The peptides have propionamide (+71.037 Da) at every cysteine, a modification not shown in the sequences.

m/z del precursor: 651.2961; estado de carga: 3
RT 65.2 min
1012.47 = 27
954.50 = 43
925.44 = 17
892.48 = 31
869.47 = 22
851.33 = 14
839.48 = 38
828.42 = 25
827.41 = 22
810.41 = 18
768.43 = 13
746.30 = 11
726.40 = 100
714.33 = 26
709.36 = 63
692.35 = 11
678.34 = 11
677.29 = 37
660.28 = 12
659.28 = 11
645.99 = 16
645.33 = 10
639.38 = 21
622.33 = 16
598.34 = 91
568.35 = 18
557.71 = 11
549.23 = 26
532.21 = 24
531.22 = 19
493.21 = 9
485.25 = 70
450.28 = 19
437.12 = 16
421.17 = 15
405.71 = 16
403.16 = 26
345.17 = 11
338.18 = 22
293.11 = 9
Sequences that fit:
* QQYEQCM(ox)DLQLFYR: confident, 99%
Elemental formula: C85H126N22O27S2; Precursor error: +3.1 ppm; Explained intensity: 61%; Species: Homo sapiens; Precursor neutral mass: 1950.866 Da
Ion assignments: 726.40 is y5, 598.34 is y4, 485.25 is y3, 709.36 is y5-NH3, 954.50 is y7, 839.48 is y6, 677.29 is b5, 403.16 is b3-NH3, 549.23 is b4, 532.21 is b4-NH3, 338.18 is y2, 531.22 is b4-H2O, 437.12 is internal-CM(ox)D, 421.17 is internal-QYE, 851.33 is b6, 659.28 is b5-H2O, 293.11 is internal-YE

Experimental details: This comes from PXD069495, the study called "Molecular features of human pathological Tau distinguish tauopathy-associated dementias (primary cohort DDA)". Species: Homo sapiens. Experimental condition: material: cerebral cortex; clinical group: Alzheimer disease; extract: sarkosyl-insoluble fraction. The enzyme used for digestion was trypsin. MS/MS acquired on timsTOF Pro.